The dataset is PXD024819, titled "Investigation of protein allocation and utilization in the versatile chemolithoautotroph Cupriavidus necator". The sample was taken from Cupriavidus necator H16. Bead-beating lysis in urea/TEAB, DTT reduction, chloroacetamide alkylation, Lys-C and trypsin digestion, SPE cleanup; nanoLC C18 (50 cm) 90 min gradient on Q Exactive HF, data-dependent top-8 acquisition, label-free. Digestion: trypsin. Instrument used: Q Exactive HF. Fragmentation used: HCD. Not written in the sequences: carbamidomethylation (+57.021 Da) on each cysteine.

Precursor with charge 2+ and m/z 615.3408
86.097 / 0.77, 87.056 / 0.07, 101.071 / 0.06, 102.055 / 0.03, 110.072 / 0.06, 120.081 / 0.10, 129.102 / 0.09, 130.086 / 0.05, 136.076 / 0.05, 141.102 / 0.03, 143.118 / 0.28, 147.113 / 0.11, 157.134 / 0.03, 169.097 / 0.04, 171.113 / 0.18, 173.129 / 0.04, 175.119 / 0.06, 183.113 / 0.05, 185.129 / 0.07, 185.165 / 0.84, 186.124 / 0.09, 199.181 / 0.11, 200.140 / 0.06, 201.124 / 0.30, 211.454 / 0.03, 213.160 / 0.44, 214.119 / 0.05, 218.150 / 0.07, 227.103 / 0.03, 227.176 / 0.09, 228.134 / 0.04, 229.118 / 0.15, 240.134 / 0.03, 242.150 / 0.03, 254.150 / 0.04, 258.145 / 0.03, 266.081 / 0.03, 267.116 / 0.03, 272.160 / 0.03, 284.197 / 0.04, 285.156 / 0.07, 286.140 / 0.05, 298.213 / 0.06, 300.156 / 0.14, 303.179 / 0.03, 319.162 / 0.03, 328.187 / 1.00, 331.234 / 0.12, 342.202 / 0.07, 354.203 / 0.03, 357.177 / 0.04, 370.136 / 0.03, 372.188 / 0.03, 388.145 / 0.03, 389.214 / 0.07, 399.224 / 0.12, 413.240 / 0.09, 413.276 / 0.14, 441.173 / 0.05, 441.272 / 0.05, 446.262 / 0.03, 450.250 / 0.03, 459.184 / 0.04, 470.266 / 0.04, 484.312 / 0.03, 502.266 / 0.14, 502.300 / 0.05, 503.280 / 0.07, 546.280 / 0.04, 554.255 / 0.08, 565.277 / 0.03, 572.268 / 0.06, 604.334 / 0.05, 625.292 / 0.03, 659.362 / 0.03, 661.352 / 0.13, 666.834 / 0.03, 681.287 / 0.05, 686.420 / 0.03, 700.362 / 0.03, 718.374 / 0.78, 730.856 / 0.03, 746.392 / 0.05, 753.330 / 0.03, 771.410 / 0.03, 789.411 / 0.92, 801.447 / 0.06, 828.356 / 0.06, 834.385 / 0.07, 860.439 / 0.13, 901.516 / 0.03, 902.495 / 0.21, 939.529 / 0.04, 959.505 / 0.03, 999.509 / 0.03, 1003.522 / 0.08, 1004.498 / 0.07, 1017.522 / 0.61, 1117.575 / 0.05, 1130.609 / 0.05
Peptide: VLDIAGGTGDLAK (0.65); alternatively VLDLAGGTGDLAK (0.35)
The I/L forms fit the peaks equally well.
Precursor neutral mass: 1228.667 Da
Interpreted peaks, taking the likeliest candidate:
328.187,b(3)
789.411,y(9)
185.165,a(2)
718.374,y(8)
86.097,imm(L/I)
1017.522,y(11)
213.160,b(2)
201.124,y(2)-NH3
902.495,y(10)
229.118,internal LD
413.276,a(4)
300.156,internal DIA
661.352,y(7)
331.234,y(3)
147.113,y(1)
413.240,internal LDIA
129.102,y(1)-H2O
218.150,y(2)
342.202,internal LDI
503.280,y(5)
185.129,internal IA
200.140,y(2)-H2O
604.334,y(6)
130.086,y(1)-NH3
1130.609,y(12)
441.272,b(4)
286.140,internal GDL
357.177,internal DIAG
157.134,internal IA-CO
242.150,internal IAG
700.362,y(8)-H2O
999.509,y(11)-H2O
446.262,y(4)